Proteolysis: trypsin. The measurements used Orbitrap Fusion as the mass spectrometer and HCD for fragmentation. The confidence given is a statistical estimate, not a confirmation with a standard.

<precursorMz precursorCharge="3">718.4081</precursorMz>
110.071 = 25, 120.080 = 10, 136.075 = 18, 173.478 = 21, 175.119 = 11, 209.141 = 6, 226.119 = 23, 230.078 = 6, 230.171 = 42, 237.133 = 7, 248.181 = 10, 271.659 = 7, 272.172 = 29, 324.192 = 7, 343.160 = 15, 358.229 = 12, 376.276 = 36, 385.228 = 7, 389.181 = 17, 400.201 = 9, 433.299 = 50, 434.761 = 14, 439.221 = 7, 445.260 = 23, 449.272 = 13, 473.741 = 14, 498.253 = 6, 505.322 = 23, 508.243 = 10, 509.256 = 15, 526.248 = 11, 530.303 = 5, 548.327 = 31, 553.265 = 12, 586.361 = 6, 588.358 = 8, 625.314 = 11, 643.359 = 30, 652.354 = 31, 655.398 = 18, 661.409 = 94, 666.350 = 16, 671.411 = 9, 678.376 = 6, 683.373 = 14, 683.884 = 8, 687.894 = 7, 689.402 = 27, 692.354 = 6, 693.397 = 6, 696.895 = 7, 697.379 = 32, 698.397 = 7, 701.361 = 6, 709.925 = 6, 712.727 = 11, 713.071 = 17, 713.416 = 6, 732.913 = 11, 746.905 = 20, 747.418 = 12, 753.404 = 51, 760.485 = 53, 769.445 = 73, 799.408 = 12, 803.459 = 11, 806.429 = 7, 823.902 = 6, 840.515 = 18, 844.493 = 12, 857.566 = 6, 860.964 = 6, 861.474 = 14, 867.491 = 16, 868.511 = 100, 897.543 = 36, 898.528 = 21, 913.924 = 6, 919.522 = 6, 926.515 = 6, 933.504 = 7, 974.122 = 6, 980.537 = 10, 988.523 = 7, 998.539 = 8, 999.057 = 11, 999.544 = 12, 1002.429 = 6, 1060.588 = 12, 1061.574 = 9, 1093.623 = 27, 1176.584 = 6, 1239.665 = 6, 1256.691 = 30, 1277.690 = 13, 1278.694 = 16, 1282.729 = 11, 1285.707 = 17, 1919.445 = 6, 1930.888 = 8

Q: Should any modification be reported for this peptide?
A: Modified: yes (a TMT 6/10/11-plex tag on the N-terminus and a TMT 6/10/11-plex tag on K15).

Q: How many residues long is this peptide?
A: Its length is 15 residues.

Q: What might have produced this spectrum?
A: [TMT6plex]-QSPINVPQYHVLDGK[TMT6plex]
Estimated confidence: firm, 99%

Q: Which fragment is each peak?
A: 110.071 imm(H), 136.075 imm(Y), 209.141 int. HV-CO, 226.119 int. PQ, 230.171 whole tag, 237.133 int. HV, 358.229 b1, 376.276 y1, 389.181 int. PQY, 400.201 int. YHV, 433.299 y2, 445.260 b2, 449.272 y6 2+, 548.327 y3, 625.314 int. PQYHV, 643.359 y9 2+, 655.398 b4, 661.409 y4, 683.884 y10-H2O 2+, 697.379 b10 2+, 712.727 parent-NH3 3+, 746.905 b11 2+, 760.485 y5, 769.445 b5, 803.459 b12 2+, 840.515 a6, 860.964 b13 2+, 868.511 b6, 897.543 y6, 1060.588 y7, 1093.623 b8, 1239.665 b9-NH3, 1256.691 b9, 1285.707 y9

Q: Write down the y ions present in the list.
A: y1, y2, y3, y4, y5, y6, y7 and y9.

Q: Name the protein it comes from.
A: Carbonic anhydrase 2 (CAH2, P24258), residues 67 to 81.